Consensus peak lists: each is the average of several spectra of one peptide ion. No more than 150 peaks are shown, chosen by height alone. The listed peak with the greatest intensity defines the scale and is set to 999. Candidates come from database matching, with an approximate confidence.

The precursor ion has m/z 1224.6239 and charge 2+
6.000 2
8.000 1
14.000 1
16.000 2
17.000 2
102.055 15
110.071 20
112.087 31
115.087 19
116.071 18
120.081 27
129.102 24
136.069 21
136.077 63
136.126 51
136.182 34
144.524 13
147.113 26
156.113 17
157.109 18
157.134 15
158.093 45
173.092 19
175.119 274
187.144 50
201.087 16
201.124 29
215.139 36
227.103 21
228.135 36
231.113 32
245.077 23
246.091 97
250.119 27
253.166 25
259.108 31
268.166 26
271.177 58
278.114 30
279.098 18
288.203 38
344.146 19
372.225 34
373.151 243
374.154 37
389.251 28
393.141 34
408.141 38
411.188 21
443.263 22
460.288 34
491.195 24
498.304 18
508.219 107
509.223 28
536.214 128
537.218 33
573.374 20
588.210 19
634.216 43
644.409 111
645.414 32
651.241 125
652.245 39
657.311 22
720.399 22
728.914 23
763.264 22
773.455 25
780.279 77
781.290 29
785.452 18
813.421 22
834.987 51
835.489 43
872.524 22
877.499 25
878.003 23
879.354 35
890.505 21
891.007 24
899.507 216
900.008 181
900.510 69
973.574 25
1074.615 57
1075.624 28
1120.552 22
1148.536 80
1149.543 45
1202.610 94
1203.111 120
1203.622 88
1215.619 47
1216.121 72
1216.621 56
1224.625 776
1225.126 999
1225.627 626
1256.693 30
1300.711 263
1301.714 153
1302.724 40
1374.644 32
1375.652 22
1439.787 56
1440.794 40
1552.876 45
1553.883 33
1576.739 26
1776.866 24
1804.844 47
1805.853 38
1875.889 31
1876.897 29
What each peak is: 175.12: y1, 288.20: y2, 389.25: y3, 460.29: y4, 573.37: y5, 644.41: y6, 773.46: y7, 872.52: y8, 973.57: y9, 1074.62: y10, 1300.71: y12, 728.91: y13^2, 785.45: y14^2, 834.99: y15^2, 899.51: y16^2, 259.11: b2, 373.15: b3, 536.21: b4, 651.24: b5, 780.28: b6, 879.35: b7, 1148.54: b9, 1374.64: b11, 1576.74: b13, 1804.84: b15, 1875.89: b16, 157.11: y1-H2O, 158.09: y1-NH3, 271.18: y2-NH3, 372.23: y3-NH3, 443.26: y4-NH3, 1439.79: y13-NH3, 720.40: y13-NH3^2, 1552.88: y14-NH3, 890.51: y16-H2O^2, 634.22: b5-NH3, 763.26: b6-NH3, 231.11: a2, 508.22: a4, 1120.55: a9, 1776.87: a15, 1215.62: precursor-H2O^2, 1224.63: precursor^2, 173.09: int AT, 187.14: int TL-CO, 201.09: int EA, 201.12: int TV, 215.14: int TL, 227.10: int PE, 245.08: int DE, 250.12: int NY-CO, 278.11: int NY, 279.10: int YD, 344.15: int DEV, 393.14: int NYD, 408.14: int YDE, 498.30: int EVIR, 657.31: int PETTVE, 102.06: imm E, 112.09: imm R-NH3, 120.08: imm F, 136.08: imm Y, 374.15: b3+i, 509.22: a4+i, 537.22: b4+i, 645.41: y6+i, 652.25: b5+i, 781.29: b6+i, 835.49: y15^2+i, 891.01: y16-H2O^2+i, 900.01: y16^2+i, 900.51: y16^2+2i, 1075.62: y10+i, 1149.54: b9+i, 1216.12: precursor-H2O^2+i, 1216.62: precursor-H2O^2+2i, 1225.13: precursor^2+i, 1225.63: precursor^2+2i, 1301.71: y12+i, 1302.72: y12+2i, 1375.65: b11+i, 1440.79: y13-NH3+i, 1553.88: y14-NH3+i, 1805.85: b15+i, 1876.90: b16+i
Call: Q[Gln->pyro-Glu]FNYDEVIRPETTVEALATLR
Reliability: confident, 99%
Formula: C109H170N28O36; Calculated mass: 2447.2333 Da; Explained intensity: 88%; From protein: 3-ketoacyl-CoA thiolase FadA (fadA, P21151); Residues: 203-223; Residues the ladder does not order: Q1-F2, P10-E11

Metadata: Organism(s): Escherichia coli. Fragmentation | HCD.